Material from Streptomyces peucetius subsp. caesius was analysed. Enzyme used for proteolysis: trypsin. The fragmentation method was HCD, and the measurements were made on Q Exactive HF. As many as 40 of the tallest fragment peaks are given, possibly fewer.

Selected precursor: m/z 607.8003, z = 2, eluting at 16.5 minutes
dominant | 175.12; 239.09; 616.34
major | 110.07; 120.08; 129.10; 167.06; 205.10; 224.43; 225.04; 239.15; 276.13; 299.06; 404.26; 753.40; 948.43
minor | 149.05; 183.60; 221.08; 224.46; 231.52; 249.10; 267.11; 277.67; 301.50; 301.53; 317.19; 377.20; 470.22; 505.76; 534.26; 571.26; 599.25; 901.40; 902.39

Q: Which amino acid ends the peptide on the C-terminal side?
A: Arginine (R)

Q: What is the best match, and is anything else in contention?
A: FGAADHPDTKR 0.99

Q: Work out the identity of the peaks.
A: immonium H at 110.07 | immonium F at 120.08 | y1 at 175.12 | b2 at 205.10 | b3 at 276.13 | y6(2+) at 377.20 | y3 at 404.26 | y9(2+) at 505.76 | y10(2+) at 534.26 | a6 at 571.26 | b6 at 599.25 | y5 at 616.34 | y6 at 753.40

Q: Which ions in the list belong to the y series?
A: y1, y3, y5, y6, y9 and y10.

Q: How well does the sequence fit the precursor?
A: Calc. m/z 607.7993, error +1.7 ppm.

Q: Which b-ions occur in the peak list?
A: b2, b3 and b6.

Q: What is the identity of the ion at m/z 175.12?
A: What appears at m/z 175.12 is y1, namely the last residue (R), charge 1+.